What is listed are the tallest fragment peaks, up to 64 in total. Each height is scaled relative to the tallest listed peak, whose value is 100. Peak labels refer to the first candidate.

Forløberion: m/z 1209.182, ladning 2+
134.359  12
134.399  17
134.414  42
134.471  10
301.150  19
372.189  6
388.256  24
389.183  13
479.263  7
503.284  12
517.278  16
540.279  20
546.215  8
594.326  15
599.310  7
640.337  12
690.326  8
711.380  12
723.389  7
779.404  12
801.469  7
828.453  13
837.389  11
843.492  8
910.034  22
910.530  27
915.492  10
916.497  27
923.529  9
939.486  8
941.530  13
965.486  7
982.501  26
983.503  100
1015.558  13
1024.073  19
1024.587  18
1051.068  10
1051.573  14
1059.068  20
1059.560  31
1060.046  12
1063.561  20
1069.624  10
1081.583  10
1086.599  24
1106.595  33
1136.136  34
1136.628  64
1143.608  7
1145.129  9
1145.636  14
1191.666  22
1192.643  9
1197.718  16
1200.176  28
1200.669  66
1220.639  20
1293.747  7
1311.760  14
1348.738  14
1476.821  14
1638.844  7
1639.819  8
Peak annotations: 388.26 (y4) | 503.28 (y5) | 640.34 (y6) | 711.38 (y7) | 1106.60 (y11) | 1220.64 (y12) | 1348.74 (y13) | 1476.82 (y14) | 910.03 (y17^2) | 1024.07 (y19^2) | 1081.58 (y20^2) | 599.31 (b6) | 828.45 (b8) | 941.53 (b9) | 1069.62 (b10) | 1197.72 (b11) | 1311.76 (b12) | 1015.56 (b19^2) | 1051.07 (b20^2) | 1086.60 (b21^2) | 1136.14 (b22^2) | 923.53 (b9-H2O) | 1293.75 (b12-H2O) | 1200.18 (parent-H2O^2) | 1200.67 (parent-NH3^2) | 910.53 (y17^2 13C) | 1051.57 (b20^2 13C)
Proposed peptides:
1) ALADLDKTIKKNPQGLAHDAAVK: near certain
Modified residues: none; Chemical formula: C106H181N31O33; Calculated mass: 2416.3438 Da; Bond coverage: 15 of 22; Protein match: Uncharacterized protein (Amuc_1473, B2UL22); Organism: Akkermansia muciniphila; Measured neutral mass: 2416.349 Da

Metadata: Species sampled: Akkermansia muciniphila ATCC BAA-835. Proteins were cut into peptides with trypsin. Instrument: Orbitrap Exploris 480 (fragmentation by HCD).